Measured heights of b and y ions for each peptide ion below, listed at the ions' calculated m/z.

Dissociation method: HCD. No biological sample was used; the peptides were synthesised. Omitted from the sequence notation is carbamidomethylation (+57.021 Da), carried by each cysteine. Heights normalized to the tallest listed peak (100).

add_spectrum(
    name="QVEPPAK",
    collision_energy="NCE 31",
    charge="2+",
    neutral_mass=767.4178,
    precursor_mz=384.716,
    MZ=[147.113,206.631,218.150,228.134,271.153,315.203,412.255,454.230,541.298,622.320,640.366],
    relInt=[36,3,14,21,1,39,100,2,21,2,4],
    ion=["y1","y4++","y2","b2","y5++","y3","y4","b4","y5","b6","y6"]
)

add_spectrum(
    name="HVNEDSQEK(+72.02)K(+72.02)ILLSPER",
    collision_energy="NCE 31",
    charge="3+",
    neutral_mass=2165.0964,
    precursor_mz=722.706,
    MZ=[175.119,176.092,201.111,237.135,301.169,304.162,351.178,401.214,470.194,480.220,488.246,514.311,570.252,595.247,601.330,614.369,670.310,682.279,714.414,726.852,783.394,810.338,827.499,939.380,996.500,1027.615,1139.496,1227.731,1339.612,1356.773,1452.697],
    relInt=[66,1,19,13,1,5,2,46,2,9,90,1,6,17,57,4,36,6,100,9,2,6,60,27,1,23,38,5,10,1,8],
    ion=["y1","b3++","y3++","b2","y5++","y2","b3","y3","b8++","b4","y4","y8++","b9++","b5","y5","y9++","b10++","b6","y6","b11++","b12++","b7","y7","b8","b16++","y8","b9","y9","b10","y10","b11"]
)

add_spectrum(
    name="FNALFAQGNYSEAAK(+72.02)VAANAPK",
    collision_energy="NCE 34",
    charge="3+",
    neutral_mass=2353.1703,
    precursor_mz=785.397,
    MZ=[147.113,244.166,262.119,315.203,333.156,429.246,435.756,446.240,500.283,571.314,571.320,593.308,664.345,670.388,792.404,870.504,941.541,963.468,963.473,1012.579,1126.532,1141.621,1228.653,1391.717,1484.680,1562.781],
    relInt=[24,79,61,25,83,28,6,23,36,100,100,9,15,98,7,47,53,9,9,28,5,13,28,6,7,9],
    ion=["y1","y2","b2","y3","b3","y4","y8++","b4","y5","y11++","y6","b5","b6","y7","b7","y8","y9","b9","b18++","y10","b10","y11","y12","y13","b14","y15"]
)

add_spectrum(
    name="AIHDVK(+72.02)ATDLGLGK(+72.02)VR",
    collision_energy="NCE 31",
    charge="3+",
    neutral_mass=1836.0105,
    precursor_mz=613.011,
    MZ=[175.119,185.128,237.655,266.166,274.187,322.708,351.219,368.703,404.222,407.761,437.214,454.745,474.303,512.259,515.798,531.325,536.283,551.317,644.409,682.364,701.430,736.399,807.436,814.515,831.957,908.484,929.541,1023.511,1030.589,1101.626,1136.595,1193.616],
    relInt=[35,5,2,3,10,2,1,5,13,2,15,9,12,21,1,100,21,1,24,1,93,16,14,14,2,6,10,22,2,6,4,8],
    ion=["y1","b2","y3++","y4++","y2","y5++","y6++","b6++","b7++","y7++","b4","b8++","y3","b9++","y9++","y4","b5","y10++","y5","b13++","y6","b6","b7","y7","b15++","b8","y8","b9","y9","y10","b10","b11"]
)

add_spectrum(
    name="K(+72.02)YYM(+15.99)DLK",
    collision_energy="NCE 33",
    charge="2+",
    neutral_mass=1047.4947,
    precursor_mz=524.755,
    MZ=[147.113,260.197,337.646,343.165,364.187,375.224,522.259,527.250,674.285,685.323,789.312,848.386,902.396],
    relInt=[46,71,1,3,36,22,21,23,9,100,14,59,1],
    ion=["y1","y2","b4++","y5++","b2","y3","y4","b3","b4","y5","b5","y6","b6"]
)

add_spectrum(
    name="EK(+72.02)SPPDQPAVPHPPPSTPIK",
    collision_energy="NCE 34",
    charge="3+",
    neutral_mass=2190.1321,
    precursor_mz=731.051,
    MZ=[147.113,260.197,330.166,357.250,370.221,417.198,418.747,535.803,642.382,669.382,739.435,775.386,790.925,836.488,839.452,854.389,887.978,931.494,973.547,1070.599,1169.668,1337.758,1677.896],
    relInt=[27,4,27,11,3,21,17,6,8,11,22,2,2,100,12,3,43,7,3,37,3,19,4],
    ion=["y1","y2","b2","y3","y7++","b3","y8++","y10++","y6","y13++","y7","b14++","y15++","y8","y16++","b7","y17++","y18++","y9","y10","y11","y13","y16"]
)

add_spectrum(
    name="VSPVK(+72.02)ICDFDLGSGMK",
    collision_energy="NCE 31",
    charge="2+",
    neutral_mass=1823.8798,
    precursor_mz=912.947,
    MZ=[147.113,187.108,278.153,284.160,335.175,383.229,422.207,479.228,565.236,583.345,592.312,696.429,707.339,854.408,969.435,971.487,1118.555,1233.582,1638.787],
    relInt=[100,35,13,51,13,70,22,69,11,5,53,13,26,32,23,17,4,17,4],
    ion=["y1","b2","y2","b3","y3","b4","y4","y5","y10++","b5","y6","b6","y7","y8","y9","b8","b9","b10","y14"]
)

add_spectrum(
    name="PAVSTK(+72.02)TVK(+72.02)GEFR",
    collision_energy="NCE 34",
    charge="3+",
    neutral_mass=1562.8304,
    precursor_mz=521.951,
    MZ=[169.097,175.119,268.166,322.187,328.684,355.198,379.208,451.230,456.245,508.251,656.361],
    relInt=[13,24,8,7,10,3,28,6,6,26,100],
    ion=["b2","y1","b3","y2","b6++","b4","b7++","y3","b5","y4","b6"]
)

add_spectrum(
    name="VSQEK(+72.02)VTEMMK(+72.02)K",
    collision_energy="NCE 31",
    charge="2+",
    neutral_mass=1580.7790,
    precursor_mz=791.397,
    MZ=[147.113,187.108,315.166,347.229,444.209,478.269,609.310,644.325,698.347,718.344,738.352,743.393,839.400,938.469,1104.524,1138.585,1267.627],
    relInt=[100,13,20,88,20,27,43,26,1,22,16,16,65,42,7,41,36],
    ion=["y1","b2","b3","y2","b4","y3","y4","b5","y10++","b11++","y5","b6","y6","y7","b9","y8","y9"]
)

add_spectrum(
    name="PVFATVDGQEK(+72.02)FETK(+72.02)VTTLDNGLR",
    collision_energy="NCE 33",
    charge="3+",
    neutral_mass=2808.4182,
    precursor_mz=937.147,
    MZ=[175.119,197.128,288.203,344.193,344.197,415.234,459.267,516.282,574.294,615.350,622.812,687.378,730.377,788.426,889.474,915.457,988.542,1044.500,1188.658,1244.616,1289.706],
    relInt=[39,19,11,10,10,10,37,14,28,10,6,19,15,39,100,6,62,19,23,14,19],
    ion=["y1","b2","y2","y6++","b3","b4","y4","b5","y5","b6","b11++","y6","b7","y7","y8","b9","y9","b10","y10","b11","y11"]
)

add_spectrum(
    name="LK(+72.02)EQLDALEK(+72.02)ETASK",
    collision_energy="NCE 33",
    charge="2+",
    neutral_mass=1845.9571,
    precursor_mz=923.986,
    MZ=[147.113,234.145,305.182,314.207,406.230,443.250,535.272,571.309,735.388,864.431,977.515,1048.552,1163.579,1276.663,1533.764],
    relInt=[83,25,12,100,32,41,29,23,55,22,30,39,65,27,32],
    ion=["y1","y2","y3","b2","y4","b3","y5","b4","y6","y7","y8","y9","y10","y11","y13"]
)

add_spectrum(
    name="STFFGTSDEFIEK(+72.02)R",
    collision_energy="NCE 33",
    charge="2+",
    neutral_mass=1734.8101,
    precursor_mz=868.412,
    MZ=[175.119,189.087,336.155,375.235,504.278,617.362,764.430,893.473,1008.500,1095.532,1196.579,1253.601,1400.669],
    relInt=[57,7,11,27,22,10,26,23,21,40,29,100,40],
    ion=["y1","b2","b3","y2","y3","y4","y5","y6","y7","y8","y9","y10","y11"]
)

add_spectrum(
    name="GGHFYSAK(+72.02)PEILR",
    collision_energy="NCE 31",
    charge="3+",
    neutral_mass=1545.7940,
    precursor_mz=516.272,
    MZ=[175.119,252.109,288.203,314.195,399.178,401.287,460.717,530.330,562.241,627.382,630.306,649.273,720.310,827.499,920.426],
    relInt=[26,11,8,16,13,43,3,9,11,100,1,6,12,3,2],
    ion=["y1","b3","y2","y5++","b4","y3","b8++","y4","b5","y5","b11++","b6","b7","y6","b8"]
)

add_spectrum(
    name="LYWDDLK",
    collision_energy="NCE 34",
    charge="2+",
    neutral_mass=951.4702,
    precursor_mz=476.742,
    MZ=[147.113,260.197,277.155,375.224,463.234,490.251,676.330,693.288,839.393],
    relInt=[56,67,10,32,2,30,100,2,38],
    ion=["y1","y2","b2","y3","b3","y4","y5","b5","y6"]
)